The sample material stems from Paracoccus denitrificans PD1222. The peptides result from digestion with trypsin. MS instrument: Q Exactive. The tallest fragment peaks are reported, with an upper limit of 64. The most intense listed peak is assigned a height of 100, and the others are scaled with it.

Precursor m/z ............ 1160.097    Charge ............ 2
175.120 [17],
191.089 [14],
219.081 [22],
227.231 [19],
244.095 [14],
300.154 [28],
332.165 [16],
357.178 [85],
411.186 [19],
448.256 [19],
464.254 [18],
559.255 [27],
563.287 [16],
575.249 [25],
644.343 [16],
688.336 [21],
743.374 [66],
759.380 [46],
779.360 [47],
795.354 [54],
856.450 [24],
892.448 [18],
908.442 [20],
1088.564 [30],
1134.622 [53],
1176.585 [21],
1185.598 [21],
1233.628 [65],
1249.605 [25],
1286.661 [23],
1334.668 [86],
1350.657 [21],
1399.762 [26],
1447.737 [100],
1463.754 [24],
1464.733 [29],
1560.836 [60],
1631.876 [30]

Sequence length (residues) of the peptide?
The peptide is 22 residues long.

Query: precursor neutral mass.
(m/z − 1.00728) × 2 = 2318.179 Da.

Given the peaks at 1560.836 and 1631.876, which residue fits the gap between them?
The spacing of 71.040 matches alanine (A), whose residue mass is 71.037.

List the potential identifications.
AM[+15.9949]LQDIAILTGGQVISEDLGMK
Posterior probability: 99%

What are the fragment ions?
219.08 b2; 244.10 internal QD; 300.15 internal DIA; 332.17 b3; 357.18 internal LQD; 448.26 y4; 563.29 y5; 575.25 b5; 688.34 b6; 759.38 b7; 779.36 y7; 892.45 y8; 1176.59 y11; 1233.63 y12; 1334.67 y13; 1447.74 y14; 1560.84 y15; 1631.88 y16

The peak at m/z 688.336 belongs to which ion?
Identity of m/z 688.336: b6 - the first 6 residues (AMLQDI), charge 1+.

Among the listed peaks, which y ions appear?
y4, y5, y7, y8, y11, y12, y13, y14, y15 and y16.

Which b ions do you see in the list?
b2, b3, b5, b6 and b7.